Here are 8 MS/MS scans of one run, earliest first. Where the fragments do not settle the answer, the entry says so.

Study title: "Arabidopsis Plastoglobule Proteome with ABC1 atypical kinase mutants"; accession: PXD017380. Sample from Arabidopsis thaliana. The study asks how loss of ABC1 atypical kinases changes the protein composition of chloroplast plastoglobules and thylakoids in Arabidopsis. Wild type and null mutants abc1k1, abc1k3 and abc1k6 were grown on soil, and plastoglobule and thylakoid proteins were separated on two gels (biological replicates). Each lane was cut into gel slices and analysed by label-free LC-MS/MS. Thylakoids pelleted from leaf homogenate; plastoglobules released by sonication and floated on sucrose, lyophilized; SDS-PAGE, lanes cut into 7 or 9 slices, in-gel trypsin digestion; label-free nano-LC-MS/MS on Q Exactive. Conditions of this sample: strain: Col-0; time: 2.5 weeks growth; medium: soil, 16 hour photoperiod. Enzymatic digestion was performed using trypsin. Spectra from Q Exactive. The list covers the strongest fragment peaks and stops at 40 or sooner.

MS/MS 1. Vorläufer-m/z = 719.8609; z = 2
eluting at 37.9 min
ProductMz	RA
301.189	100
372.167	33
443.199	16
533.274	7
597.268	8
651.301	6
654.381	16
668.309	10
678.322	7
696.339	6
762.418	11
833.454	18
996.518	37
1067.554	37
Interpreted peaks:
301.19 → y3
372.17 → b3
443.20 → b4
762.42 → y7
833.45 → y8
996.52 → y9
1067.55 → y10
Best hit: NAWAYATNFVPGK
Probability: 0.90
Intensity explained: 81%
Bonds covered: 5 of 12
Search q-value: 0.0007

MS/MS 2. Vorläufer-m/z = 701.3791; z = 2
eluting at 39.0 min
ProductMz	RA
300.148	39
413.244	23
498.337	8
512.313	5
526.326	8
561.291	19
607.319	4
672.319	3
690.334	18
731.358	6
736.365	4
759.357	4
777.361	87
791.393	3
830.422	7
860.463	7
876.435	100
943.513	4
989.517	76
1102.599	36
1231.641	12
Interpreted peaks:
413.24 → b4
526.33 → b5
561.29 → y5
607.32 → y11-H2O²⁺
672.32 → y6-H2O
690.33 → y6
759.36 → y7-H2O
777.36 → y7
876.44 → y8
989.52 → y9
1102.60 → y10
1231.64 → y11
Best hit: GLELLVSEGES[+27.9949]IK
Probability: 0.85
Intensity explained: 82%
Bonds covered: 7 of 12
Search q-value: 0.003

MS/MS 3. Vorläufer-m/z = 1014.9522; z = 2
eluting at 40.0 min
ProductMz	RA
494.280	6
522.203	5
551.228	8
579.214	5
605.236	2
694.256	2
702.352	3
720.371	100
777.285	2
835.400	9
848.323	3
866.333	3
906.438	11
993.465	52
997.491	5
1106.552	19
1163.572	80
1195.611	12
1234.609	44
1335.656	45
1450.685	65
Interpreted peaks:
522.20 → internal-DYGW
702.35 → y6-H2O
720.37 → y6
777.29 → b7-H2O
835.40 → y7
848.32 → b8-H2O
866.33 → b8
906.44 → y8
993.47 → y9
1106.55 → y10
1163.57 → y11
1234.61 → y12
1335.66 → y13
1450.69 → y14
Best hit: GDYGWDTAGLSADPETFAR
Probability: 0.99
Intensity explained: 92%
Bonds covered: 9 of 18
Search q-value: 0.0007

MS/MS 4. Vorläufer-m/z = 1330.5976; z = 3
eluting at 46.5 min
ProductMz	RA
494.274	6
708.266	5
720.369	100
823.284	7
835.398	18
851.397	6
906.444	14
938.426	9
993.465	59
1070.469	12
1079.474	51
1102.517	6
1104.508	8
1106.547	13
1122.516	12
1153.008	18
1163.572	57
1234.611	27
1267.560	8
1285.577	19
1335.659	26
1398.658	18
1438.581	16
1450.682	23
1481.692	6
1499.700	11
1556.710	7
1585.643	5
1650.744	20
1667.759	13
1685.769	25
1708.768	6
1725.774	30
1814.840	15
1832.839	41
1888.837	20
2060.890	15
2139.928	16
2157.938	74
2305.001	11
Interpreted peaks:
494.27 → y4
708.27 → internal-PGDYGW[+31.9898]
720.37 → y6
835.40 → y7
851.40 → b8
938.43 → b9
993.47 → y9
1070.47 → y20-H2O²⁺
1079.47 → y20²⁺
1104.51 → b11-H2O
1106.55 → y10
1122.52 → b11
1153.01 → y21²⁺
1163.57 → y11
1234.61 → y12
1267.56 → b12-H2O
1285.58 → b12
1335.66 → y13
1398.66 → b13
1450.68 → y14
1481.69 → b14-H2O
1499.70 → b14
1650.74 → y15-H2O
1667.76 → b16-H2O
1685.77 → b16
1725.77 → y16
1814.84 → b17-H2O
1832.84 → b17
1888.84 → y17
2060.89 → y19
2139.93 → y20-H2O
2157.94 → y20
2305.00 → y21
Best hit: YLGPFSGESPSYLTGEFPGDYGW[+31.9898]DTAGLSADPETFAR
Probability: 0.90
Intensity explained: 93%
Bonds covered: 20 of 36
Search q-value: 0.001

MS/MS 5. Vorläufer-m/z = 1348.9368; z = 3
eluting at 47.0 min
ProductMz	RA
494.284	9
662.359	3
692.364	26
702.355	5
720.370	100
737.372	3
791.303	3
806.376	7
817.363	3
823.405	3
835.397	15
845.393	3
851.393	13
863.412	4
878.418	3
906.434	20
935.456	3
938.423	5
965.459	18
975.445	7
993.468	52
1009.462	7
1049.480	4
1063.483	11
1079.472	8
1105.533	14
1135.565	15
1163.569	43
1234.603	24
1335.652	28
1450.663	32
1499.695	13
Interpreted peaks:
702.36 → y6-H2O
720.37 → y6
817.36 → y7-H2O
835.40 → y7
906.43 → y8
975.45 → y9-H2O
993.47 → y9
1009.46 → b9
1063.48 → y20²⁺
1163.57 → y11
1234.60 → y12
1335.65 → y13
1450.66 → y14
Best hit: YLGPFSENTPSYLTGEYPGDYGWDTAGLSADPET[+27.9949]FAK
Probability: 0.35

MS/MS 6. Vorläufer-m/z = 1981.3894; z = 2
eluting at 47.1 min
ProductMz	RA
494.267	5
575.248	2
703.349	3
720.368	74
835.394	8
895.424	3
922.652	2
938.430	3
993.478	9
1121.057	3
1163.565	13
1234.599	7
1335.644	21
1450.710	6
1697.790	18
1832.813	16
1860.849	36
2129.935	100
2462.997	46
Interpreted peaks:
494.27 → y4
703.35 → y6-NH3
720.37 → y6
835.39 → y7
938.43 → b9
993.48 → y9
1163.57 → y11
1234.60 → y12
1335.64 → y13
1697.79 → y16
1832.81 → b17
1860.85 → y17
2129.94 → y20
Best hit: YLGPFSGESPSYLTGEFPGDYGW[+3.9949]DTAGLSADPETFAR
Probability: 0.40

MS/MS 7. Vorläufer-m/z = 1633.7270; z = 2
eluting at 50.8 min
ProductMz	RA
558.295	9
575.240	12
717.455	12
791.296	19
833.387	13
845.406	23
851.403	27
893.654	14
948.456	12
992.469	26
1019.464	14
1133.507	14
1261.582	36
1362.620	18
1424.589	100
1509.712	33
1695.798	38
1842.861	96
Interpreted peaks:
558.30 → internal-PPSYL
833.39 → b8-H2O
851.40 → b8
948.46 → b9
1424.59 → y14
1509.71 → b14
1695.80 → b16
1842.86 → b17
Best hit: YLGPFSGEPPSYLTGEFPGDYGWDTAGLSAD
Probability: 0.60

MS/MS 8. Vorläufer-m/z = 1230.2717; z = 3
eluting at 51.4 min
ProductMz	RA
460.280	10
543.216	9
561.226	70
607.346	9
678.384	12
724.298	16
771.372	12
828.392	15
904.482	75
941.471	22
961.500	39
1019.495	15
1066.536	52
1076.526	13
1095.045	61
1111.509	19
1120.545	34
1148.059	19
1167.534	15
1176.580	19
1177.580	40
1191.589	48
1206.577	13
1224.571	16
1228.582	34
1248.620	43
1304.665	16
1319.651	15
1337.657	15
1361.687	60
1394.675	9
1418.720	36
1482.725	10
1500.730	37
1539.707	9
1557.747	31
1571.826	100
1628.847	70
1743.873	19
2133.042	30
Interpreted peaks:
460.28 → y4
607.35 → y5
678.38 → y6
961.50 → y8
1076.53 → y9
1095.05 → y21²⁺
1111.51 → b12
1176.58 → y22²⁺
1177.58 → y10
1206.58 → b13-H2O
1224.57 → b13
1248.62 → y11
1319.65 → b14-H2O
1337.66 → b14
1361.69 → y12
1418.72 → y13
1482.73 → b15-H2O
1500.73 → b15
1628.85 → y15
1743.87 → y16
Best hit: VAGDGPLGEAEDLLYPGGSFDPLGLATDPE[+57.0215]AFAELK
Probability: 0.25
Could also be: VAGDGPLGEAEDLLYPGGSFDPLGLATD[+57.0215]PEAFAELK (confidence 0.10)